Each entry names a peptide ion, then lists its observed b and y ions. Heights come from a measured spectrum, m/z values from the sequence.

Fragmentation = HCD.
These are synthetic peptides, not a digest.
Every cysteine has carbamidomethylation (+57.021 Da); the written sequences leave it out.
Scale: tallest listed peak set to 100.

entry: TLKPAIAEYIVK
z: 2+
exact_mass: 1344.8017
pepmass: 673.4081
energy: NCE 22
      m/z      相対強度        帰属
 1199.703         2      b11+
 1131.677         5      y10+
 1100.635         3      b10+
 1003.582       100       y9+
  987.551         2       b9+
  906.529         2       y8+
  835.492         2       y7+
  824.488         2       b8+
  722.408         4       y6+
  624.408         2       b6+
  622.884         1     y11++
  566.342        54     y10++
  550.821         2     b10++
  522.329         3       y4+
  511.324         1       b5+
  502.295         3      y9++
  494.279         1      b9++
  343.234        15       b3+
  246.181         3       y2+
  215.139         8       b2+
  147.113         3       y1+
END

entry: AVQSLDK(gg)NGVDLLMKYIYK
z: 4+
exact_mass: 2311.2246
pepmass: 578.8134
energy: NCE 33
      m/z      相対強度        帰属
 1186.654        49       y9+
 1071.627        19       y8+
 1007.538        14     y16++
  964.021        15     y15++
  958.543        57       y7+
  907.479        54     y14++
  849.966        33     y13++
  845.459        87       y6+
  728.897        75     y12++
  714.419        44       y5+
  672.027        36    y16+++
  671.876        72     y11++
  643.365        33     y10++
  643.017        24    y15+++
  605.322        21    y14+++
  593.831        60      y9++
  586.324        49       y4+
  566.980        13    y13+++
  536.317        53      y8++
  479.775        25      y7++
  423.260        18       y3+
  310.176        62       y2+
  299.171        26       b3+
  171.113       100       b2+
  147.113        56       y1+
END

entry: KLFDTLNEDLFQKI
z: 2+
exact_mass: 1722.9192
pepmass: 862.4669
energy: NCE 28
      m/z      相対強度        帰属
 1595.832         9      y13+
 1482.747        36      y12+
 1464.737        49      b12+
 1336.678        71      b11+
 1335.679        24      y11+
 1220.652        22      y10+
 1189.610        45      b10+
 1119.604        16       y9+
 1076.526        51       b9+
 1006.520        24       y8+
  961.499        15       b8+
  892.477        11       y7+
  832.456         9       b7+
  798.419         4     y13++
  796.920        13     b13++
  763.435        15       y6+
  741.877         5     y12++
  732.872         4     b12++
  718.413        24       b6+
  668.843         4     b11++
  648.408        29       y5+
  605.329        13       b5+
  595.309         5     b10++
  538.767         5      b9++
  535.324        29       y4+
  504.282        36       b4+
  389.255        18       b3+
  388.255        29       y3+
  260.197       100       y2+
  242.186        25       b2+
  132.102         2       y1+
END

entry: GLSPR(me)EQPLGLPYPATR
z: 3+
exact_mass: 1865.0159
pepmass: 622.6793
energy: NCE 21
      m/z      相対強度        帰属
 1162.658        21      b11+
 1084.615         1      y10+
 1049.574        10      b10+
  992.552         2       b9+
  987.562         1       y9+
  879.468         1       b8+
  874.478        20       y8+
  848.462         9     y15++
  817.457         2       y7+
  804.946         6     y14++
  782.416         6       b7+
  711.891         3     b13++
  704.373       100       y6+
  630.359         3     b12++
  607.320         3       y5+
  581.833        91     b11++
  542.811         7     y10++
  525.291        30     b10++
  496.780        21      b9++
  444.257         9       y4+
  440.238         7      b8++
  409.232         6      y7++
  391.711         1      b7++
  352.690        50      y6++
  258.145         2       b3+
  222.632         1      y4++
  171.113         3       b2+
END

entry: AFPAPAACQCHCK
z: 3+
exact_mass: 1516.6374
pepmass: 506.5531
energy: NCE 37
      m/z      相対強度        帰属
 1202.486         2      y10+
 1131.449        17       y9+
 1034.396        36       y8+
  963.359        43       y7+
  914.419         2       b9+
  892.322        28       y6+
  732.292        11       y5+
  650.273         3     y11++
  604.233        19       y4+
  601.747        11     y10++
  566.228       100      y9++
  517.702        21      y8++
  482.183        17      y7++
  446.665         8      y6++
  444.202        18       y3+
  307.143        29       y2+
  219.113        12       b2+
  147.113        21       y1+
END

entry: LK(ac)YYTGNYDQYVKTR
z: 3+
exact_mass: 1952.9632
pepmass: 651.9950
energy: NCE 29
      m/z      相対強度        帰属
 1507.718         2      y12+
 1344.654        15      y11+
 1243.607        12      y10+
 1186.585         4       y9+
 1072.542        10       y8+
  920.947        12     y14++
  909.479        18       y7+
  882.436         2       b7+
  835.894       100     y13++
  794.452        15       y6+
  754.362        55     y12++
  711.371         1       b5+
  672.831        59     y11++
  666.393        13       y5+
  622.307        27     y10++
  610.324         2       b4+
  593.796         6      y9++
  536.775         5      y8++
  503.330        10       y4+
  455.243         2      y7++
  447.260        14       b3+
  404.262        16       y3+
  397.730         3      y6++
  333.700         1      y5++
  284.197        61       b2+
  276.167        11       y2+
  175.119         5       y1+
END